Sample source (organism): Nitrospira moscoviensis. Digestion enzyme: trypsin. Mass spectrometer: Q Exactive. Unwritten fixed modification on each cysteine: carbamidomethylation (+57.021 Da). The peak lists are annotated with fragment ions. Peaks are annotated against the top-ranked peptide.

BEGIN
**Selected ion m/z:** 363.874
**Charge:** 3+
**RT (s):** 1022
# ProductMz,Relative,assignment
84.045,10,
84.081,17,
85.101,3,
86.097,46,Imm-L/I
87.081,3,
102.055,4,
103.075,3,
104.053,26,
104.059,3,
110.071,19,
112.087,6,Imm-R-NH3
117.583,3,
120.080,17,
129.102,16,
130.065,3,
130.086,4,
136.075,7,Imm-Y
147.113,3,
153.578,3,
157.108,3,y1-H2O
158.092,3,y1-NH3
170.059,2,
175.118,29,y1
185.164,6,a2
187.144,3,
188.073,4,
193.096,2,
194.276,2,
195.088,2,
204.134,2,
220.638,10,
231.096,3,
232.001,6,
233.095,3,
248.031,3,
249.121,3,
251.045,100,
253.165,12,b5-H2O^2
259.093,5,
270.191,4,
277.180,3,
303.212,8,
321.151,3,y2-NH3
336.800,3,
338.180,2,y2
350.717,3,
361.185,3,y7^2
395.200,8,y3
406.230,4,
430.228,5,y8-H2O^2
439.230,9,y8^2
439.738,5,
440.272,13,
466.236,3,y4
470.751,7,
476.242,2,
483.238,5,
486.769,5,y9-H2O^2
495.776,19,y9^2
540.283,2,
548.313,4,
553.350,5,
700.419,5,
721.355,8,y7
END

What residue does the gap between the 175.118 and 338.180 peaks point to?
For a gap of 163.062, the match is tyrosine (Y), with residue mass 163.063.

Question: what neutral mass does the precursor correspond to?
The m/z less the proton mass (1.00728), all multiplied by 3, is 1088.600 Da.

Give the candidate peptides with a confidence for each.
VIRPGTAGYR 0.99

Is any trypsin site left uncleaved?
No, none.

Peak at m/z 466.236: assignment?
The signal at m/z 466.236 is annotated y4: the last 4 residues (AGYR), charge 1+.